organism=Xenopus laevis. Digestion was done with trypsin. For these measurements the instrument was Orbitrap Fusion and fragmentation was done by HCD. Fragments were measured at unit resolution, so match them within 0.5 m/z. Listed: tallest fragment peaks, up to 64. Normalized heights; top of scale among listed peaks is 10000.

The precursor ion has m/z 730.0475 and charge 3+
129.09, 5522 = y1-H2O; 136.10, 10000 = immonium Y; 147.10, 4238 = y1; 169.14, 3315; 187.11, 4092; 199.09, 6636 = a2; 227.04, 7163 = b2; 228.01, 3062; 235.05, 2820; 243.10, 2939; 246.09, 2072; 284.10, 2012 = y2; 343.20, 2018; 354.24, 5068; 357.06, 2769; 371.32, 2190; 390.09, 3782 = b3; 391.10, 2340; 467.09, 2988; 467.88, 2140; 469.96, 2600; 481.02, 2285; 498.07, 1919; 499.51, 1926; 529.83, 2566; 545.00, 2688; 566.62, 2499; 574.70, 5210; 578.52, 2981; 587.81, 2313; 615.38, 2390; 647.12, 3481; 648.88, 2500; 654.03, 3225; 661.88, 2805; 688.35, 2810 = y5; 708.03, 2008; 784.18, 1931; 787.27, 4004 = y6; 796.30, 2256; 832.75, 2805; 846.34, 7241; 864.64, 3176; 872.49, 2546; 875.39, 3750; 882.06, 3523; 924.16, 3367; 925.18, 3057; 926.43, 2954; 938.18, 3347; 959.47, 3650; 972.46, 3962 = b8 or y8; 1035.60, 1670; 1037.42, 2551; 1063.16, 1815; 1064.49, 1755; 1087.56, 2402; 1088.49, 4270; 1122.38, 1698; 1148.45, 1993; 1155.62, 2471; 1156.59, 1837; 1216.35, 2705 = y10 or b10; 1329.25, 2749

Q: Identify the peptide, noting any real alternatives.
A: LLYVQELLEDGQVEQFHK
Confidence in the match: 99%

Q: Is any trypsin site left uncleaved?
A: No site was missed.

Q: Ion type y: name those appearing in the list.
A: y1, y2, y5 and y6.

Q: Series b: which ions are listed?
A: b2 and b3.